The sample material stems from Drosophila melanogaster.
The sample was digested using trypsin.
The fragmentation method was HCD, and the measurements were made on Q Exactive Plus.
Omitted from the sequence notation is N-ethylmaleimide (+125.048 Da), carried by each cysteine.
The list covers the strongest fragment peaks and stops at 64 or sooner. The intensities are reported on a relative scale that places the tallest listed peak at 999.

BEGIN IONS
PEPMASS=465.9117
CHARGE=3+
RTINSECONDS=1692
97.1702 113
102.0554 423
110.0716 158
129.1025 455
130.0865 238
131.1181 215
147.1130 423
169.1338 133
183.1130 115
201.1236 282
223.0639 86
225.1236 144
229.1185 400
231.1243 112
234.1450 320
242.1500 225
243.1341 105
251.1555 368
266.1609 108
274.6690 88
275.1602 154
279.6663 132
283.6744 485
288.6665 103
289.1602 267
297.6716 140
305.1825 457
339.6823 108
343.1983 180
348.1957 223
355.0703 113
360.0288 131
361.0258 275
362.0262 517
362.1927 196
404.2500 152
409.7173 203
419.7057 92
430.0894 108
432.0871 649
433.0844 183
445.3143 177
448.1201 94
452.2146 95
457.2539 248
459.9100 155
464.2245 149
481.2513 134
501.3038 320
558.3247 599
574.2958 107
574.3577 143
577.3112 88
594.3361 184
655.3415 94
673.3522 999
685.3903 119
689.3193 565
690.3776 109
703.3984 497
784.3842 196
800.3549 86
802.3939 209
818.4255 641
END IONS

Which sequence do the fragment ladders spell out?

In neutral form, the 3+ precursor at m/z 465.9117 has a mass of 1394.713 Da.

The y series is read from the C-terminus and starts from water plus a proton (19.018):
y1 147.1130: +128.0952 = K
y2 234.1450: +87.0320 = S
y3 305.1825: +71.0375 = A
y4 404.2500: +99.0675 = V
y5 501.3038: +97.0538 = P
y6 558.3247: +57.0209 = G
y7 673.3522: +115.0275 = D
y8 802.3939: +129.0417 = E
From the last y ion to the whole peptide (MH+): 593.33 = a gap, left open

Stepping through the b ions from the N-terminus, beginning from a proton (1.007):
b2 266.1609: +265.1536 = a mass that would fit H + K
b4 481.2513: +215.0904 = a mass that would fit N + T, or Q + S
b5 594.3361: +113.0848 = L/I

Result: (265.1536 Da)(215.0904 Da)LEDGPVASK, incomplete where a mass is shown. L = Leu or Ile.

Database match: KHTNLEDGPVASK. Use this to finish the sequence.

Gap 265.1536 -> KH (265.154)
Gap 215.0904 -> TN (215.091)
Total: 1394.715 Da calculated, 1394.713 Da from the precursor.

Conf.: 99%
Fragment matches:
- y1, 147.1130
- y2, 234.1450
- y3, 305.1825
- y4, 404.2500
- y5, 501.3038
- y5^2, 251.1555
- y6, 558.3247
- y6^2, 279.6663
- y7, 673.3522
- y8, 802.3939
- b2, 266.1609
- b4, 481.2513
- b5, 594.3361
- b5^2, 297.6716
- b6^2, 362.1927
- b7^2, 419.7057
- y1-H2O, 129.1025
- y1-NH3, 130.0865
- y5-H2O^2, 242.1500
- y7-H2O, 655.3415
- y8-H2O, 784.3842
- b4-NH3, 464.2245
- b5-NH3, 577.3112
- b5-H2O^2, 288.6665
- b5-NH3^2, 289.1602
- prec-H2O^3, 459.9100
- internal-LE-H2O, 225.1236
- internal-LE, 243.1341
- E immonium, 102.0554
- H immonium, 110.0716